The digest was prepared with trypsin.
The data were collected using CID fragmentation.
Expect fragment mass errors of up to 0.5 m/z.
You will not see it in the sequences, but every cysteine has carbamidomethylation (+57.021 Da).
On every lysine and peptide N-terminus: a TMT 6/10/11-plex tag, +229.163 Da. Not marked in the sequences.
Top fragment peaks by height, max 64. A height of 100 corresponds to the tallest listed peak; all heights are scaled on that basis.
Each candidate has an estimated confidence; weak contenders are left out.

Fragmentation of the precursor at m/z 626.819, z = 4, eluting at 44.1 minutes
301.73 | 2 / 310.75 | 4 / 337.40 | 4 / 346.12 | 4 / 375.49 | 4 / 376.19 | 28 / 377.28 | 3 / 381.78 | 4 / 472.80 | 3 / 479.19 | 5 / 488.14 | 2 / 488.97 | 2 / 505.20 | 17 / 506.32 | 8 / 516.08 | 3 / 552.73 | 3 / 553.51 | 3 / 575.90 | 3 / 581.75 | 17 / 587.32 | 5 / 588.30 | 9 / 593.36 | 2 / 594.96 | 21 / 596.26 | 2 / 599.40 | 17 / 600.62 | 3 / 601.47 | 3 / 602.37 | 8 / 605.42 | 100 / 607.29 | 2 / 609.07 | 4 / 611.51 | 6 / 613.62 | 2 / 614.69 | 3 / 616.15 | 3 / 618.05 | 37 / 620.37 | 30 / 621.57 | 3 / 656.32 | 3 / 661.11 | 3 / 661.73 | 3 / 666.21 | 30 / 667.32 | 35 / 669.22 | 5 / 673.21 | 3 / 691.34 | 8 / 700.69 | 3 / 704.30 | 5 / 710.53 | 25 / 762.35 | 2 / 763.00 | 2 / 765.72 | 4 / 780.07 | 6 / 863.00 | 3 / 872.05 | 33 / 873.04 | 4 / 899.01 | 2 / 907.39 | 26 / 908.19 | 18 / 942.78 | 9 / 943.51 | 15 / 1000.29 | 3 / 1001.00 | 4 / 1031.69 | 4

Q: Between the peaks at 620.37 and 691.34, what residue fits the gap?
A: The gap amounts to 70.97; the matching residue is alanine (A) at residue mass 71.04.

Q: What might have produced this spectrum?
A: IEESGTEEARPEGQAADEK
Certainty: very high

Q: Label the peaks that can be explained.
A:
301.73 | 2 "?" / 310.75 | 4 "?" / 337.40 | 4 "?" / 346.12 | 4 "?" / 375.49 | 4 "?" / 376.19 | 28 "y(1)" / 377.28 | 3 "y(1) 13C" / 381.78 | 4 "?" / 472.80 | 3 "?" / 479.19 | 5 "?" / 488.14 | 2 "?" / 488.97 | 2 "?" / 505.20 | 17 "y(2)" / 506.32 | 8 "y(2) 13C" / 516.08 | 3 "?" / 552.73 | 3 "?" / 553.51 | 3 "?" / 575.90 | 3 "?" / 581.75 | 17 "?" / 587.32 | 5 "?" / 588.30 | 9 "b(9) 2+" / 593.36 | 2 "?" / 594.96 | 21 "?" / 596.26 | 2 "?" / 599.40 | 17 "?" / 600.62 | 3 "?" / 601.47 | 3 "?" / 602.37 | 8 "?" / 605.42 | 100 "?" / 607.29 | 2 "?" / 609.07 | 4 "?" / 611.51 | 6 "?" / 613.62 | 2 "?" / 614.69 | 3 "?" / 616.15 | 3 "?" / 618.05 | 37 "?" / 620.37 | 30 "y(3)" / 621.57 | 3 "?" / 656.32 | 3 "?" / 661.11 | 3 "?" / 661.73 | 3 "?" / 666.21 | 30 "b(10) 2+" / 667.32 | 35 "?" / 669.22 | 5 "?" / 673.21 | 3 "?" / 691.34 | 8 "y(4)" / 700.69 | 3 "?" / 704.30 | 5 "?" / 710.53 | 25 "?" / 762.35 | 2 "y(5)" / 763.00 | 2 "?" / 765.72 | 4 "?" / 780.07 | 6 "?" / 863.00 | 3 "?" / 872.05 | 33 "b(14) 2+" / 873.04 | 4 "?" / 899.01 | 2 "?" / 907.39 | 26 "b(15) 2+" / 908.19 | 18 "?" / 942.78 | 9 "b(16) 2+" / 943.51 | 15 "?" / 1000.29 | 3 "?" / 1001.00 | 4 "?" / 1031.69 | 4 "?"

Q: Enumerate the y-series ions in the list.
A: y1, y2, y3, y4 and y5.